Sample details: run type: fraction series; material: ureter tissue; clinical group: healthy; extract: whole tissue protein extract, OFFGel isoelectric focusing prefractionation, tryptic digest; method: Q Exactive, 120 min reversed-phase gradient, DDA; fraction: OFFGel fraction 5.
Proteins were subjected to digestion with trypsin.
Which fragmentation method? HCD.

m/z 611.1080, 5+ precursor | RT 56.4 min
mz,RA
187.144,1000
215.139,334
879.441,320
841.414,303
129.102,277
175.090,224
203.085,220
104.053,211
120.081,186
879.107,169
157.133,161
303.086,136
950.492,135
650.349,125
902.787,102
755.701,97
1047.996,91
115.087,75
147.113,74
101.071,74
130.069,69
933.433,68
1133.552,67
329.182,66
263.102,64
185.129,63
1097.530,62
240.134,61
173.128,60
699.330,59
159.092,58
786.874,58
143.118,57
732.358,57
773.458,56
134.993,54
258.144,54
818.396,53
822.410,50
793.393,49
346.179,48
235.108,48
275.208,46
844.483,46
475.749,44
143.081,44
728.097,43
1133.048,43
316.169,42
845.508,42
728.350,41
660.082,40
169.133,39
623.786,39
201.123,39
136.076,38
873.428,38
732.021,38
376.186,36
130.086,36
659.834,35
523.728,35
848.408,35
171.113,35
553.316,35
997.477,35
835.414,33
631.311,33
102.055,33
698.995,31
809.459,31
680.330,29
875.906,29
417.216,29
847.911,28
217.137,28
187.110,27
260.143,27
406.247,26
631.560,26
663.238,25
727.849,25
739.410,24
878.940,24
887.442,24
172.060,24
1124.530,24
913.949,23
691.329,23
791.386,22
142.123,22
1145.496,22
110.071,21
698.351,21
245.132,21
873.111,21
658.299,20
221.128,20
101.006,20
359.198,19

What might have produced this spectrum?
TLMALGSLAVTKN(deam)DGHYRGDPNWFMKK
ID confidence: almost certain, 99%
Alternatives: none close

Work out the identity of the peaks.
  187.144 a2
  215.139 b2
  879.441 y23^3 13C
  841.414 y22^3
  129.102 y1-H2O
  175.090 MA-CO internal
  203.085 MA internal
  104.053 imm M
  120.081 imm F
  879.107 y23^3
  157.133 AL-CO internal
  950.492 y7
  902.787 y24^3
  755.701 y19^3
  1047.996 y17^2
  147.113 y1
  1133.552 y19^2 13C
  329.182 ALGS internal
  185.129 AL internal
  1097.530 y18^2
  240.134 LGS-H2O internal
  173.128 SL-CO internal
  699.330 y17^3 13C
  159.092 imm W
  143.118 LG-CO internal
  732.358 y18^3 13C
  258.144 LGS internal
  818.396 y13^2
  822.410 y21^3
  793.393 y20^3
  346.179 b3
  275.208 y2
  475.749 y7^2
  1133.048 y19^2
  316.169 LMA internal
  201.123 SL internal
  136.076 imm Y
  732.021 y18^3
  130.086 y1-NH3
  171.113 LG internal
  553.316 y4
  997.477 y16^2
  631.311 y10-NH3^2
  698.995 y17^3
  875.906 y14^2
  417.216 b4
  217.137 LM-CO internal
  260.143 MK internal
  406.247 y3
  878.940 b17-NH3^2
  887.442 b17^2
  1124.530 y19-NH3^2
  110.071 imm H
  245.132 LM internal

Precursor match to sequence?
Calculated m/z 611.1094 implies an error of -2.3 ppm.

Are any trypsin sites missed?
3 left uncut: after K12, R18 and K26.

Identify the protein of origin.
Transgelin (TAGLN, Q01995), residues 129 to 155.